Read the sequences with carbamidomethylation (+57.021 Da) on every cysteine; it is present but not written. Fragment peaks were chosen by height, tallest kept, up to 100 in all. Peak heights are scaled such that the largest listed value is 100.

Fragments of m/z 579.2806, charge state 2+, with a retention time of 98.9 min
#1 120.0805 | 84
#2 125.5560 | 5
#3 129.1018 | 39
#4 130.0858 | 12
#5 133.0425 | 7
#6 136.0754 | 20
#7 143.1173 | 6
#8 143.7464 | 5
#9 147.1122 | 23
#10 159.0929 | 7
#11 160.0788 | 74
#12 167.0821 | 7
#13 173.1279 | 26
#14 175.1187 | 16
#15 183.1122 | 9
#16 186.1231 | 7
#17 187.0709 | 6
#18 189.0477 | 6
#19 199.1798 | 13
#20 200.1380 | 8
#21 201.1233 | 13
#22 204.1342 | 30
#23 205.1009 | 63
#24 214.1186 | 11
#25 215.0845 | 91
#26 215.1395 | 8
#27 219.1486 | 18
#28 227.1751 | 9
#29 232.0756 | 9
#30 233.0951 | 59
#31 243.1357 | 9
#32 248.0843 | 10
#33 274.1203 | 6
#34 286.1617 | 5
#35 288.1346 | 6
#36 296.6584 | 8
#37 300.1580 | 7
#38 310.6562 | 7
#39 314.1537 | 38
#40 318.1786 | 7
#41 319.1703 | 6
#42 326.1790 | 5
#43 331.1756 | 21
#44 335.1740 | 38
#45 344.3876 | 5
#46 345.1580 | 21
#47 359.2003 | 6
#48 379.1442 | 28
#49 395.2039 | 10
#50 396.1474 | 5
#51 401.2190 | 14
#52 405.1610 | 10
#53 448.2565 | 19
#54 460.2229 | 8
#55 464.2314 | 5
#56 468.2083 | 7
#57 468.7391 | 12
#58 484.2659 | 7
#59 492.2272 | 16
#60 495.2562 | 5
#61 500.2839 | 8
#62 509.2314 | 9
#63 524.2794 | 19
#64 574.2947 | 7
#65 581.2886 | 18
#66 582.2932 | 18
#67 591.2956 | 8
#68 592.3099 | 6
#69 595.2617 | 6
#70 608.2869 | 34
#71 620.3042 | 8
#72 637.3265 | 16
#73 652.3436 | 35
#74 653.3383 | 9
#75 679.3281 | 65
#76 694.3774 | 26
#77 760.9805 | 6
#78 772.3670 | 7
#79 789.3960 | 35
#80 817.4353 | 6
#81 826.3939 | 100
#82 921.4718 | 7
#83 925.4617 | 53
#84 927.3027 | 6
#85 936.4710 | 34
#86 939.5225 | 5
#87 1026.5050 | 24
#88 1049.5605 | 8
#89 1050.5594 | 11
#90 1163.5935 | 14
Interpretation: MTVFACLMGK (very strong)
Formula: C50H84N12O13S3 | Theoretical neutral mass: 1156.5443 Da | Bond coverage: 9 of 9 | Observed mass: 1156.547 Da | Peptide ends: one end was not made by the enzyme
Assigned peaks: 147.11 y1 +K, 204.13 y2 +G, 335.17 y3 +M, 448.26 y4 +L, 608.29 y5 +C, 679.33 y6 +A, 826.39 y7 +F, 925.46 y8 +V, 1026.51 y9 +T, 233.10 b2 +MT, 129.10 y1-18, 130.09 y1-17, 186.12 y2-18, 215.08 b2-18, 314.15 b3-18, 205.10 a2, 173.13 internal-TV-28, 183.11 internal-TV-18, 201.12 internal-TV, 232.08 internal-AC, 274.12 internal-CL, 318.18 internal-VFA, 345.16 internal-ACL, 379.14 internal-FAC, 405.16 internal-CLM, 492.23 internal-FACL, 120.08 Imm-F, 133.04 Imm-C(cam)

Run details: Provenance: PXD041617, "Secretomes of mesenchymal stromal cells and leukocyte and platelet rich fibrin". The biological source of the sample is Homo sapiens. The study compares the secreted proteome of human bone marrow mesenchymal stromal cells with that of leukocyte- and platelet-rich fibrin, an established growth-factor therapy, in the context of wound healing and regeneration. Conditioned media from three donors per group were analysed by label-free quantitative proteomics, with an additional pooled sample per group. Sample details: material: L-PRF conditioned medium; extract: conditioned medium, 3 kDa ultrafiltration. The proteins were cleaved with trypsin. Peptides were fragmented with HCD and the spectra were recorded on LTQ Orbitrap Elite.